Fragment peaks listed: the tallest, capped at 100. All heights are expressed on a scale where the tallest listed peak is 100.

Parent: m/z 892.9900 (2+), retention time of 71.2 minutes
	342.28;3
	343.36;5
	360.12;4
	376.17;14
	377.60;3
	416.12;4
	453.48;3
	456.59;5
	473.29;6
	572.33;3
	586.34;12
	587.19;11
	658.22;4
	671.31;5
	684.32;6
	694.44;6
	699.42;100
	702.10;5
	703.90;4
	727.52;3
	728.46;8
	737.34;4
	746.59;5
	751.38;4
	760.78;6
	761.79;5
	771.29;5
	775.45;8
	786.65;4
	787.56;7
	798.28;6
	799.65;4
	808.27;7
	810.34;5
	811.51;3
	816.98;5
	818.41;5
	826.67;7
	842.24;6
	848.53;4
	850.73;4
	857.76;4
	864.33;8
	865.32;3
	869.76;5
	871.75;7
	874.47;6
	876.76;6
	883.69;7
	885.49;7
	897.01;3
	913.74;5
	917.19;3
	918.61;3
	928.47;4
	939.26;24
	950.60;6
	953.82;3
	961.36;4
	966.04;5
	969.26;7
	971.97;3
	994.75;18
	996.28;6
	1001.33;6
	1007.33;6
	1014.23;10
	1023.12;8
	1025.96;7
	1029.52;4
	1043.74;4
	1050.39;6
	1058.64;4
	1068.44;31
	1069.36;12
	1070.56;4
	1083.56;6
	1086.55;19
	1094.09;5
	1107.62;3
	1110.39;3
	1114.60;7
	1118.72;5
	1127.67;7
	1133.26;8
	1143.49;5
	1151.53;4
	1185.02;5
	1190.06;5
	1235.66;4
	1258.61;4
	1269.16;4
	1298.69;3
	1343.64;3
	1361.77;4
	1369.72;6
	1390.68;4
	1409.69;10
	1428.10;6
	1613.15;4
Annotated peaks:
* 376.17 = y1
* 658.22 = b5
* 699.42 = y4
* 771.29 = b6
* 885.49 = y6
* 969.26 = b8-H2O
* 1068.44 = b9-H2O
* 1069.36 = b9-H2O isotope
* 1086.55 = b9
* 1127.67 = y8
* 1361.77 = y10
* 1409.69 = b12
Plausible peptides:
  M(ox)FESFIESVPLLK(tmt), probability 99%
Molecular formula: C81[13C]4H134N15[15N]O23S
Calculated mass: 1783.9633 Da
Error: +1.2 ppm
Backbone bonds with an ion: 6 of 12
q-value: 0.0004
Source protein: cAMP-dependent protein kinase type II-alpha regulatory subunit (PRKAR2A, P13861)
Precursor neutral mass: 1783.965 Da
Residues whose order the peaks leave open: M1-E3, S4-F5, S8-V9, P10-L12

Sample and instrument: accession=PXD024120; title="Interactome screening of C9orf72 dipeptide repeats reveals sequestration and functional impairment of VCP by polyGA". The sample material stems from Homo sapiens. The protein sample was treated with trypsin for digestion. Mass spectrometer: Orbitrap Fusion Lumos. Fragmentation method: CID. Fragment m/z values are accurate only to about 0.5.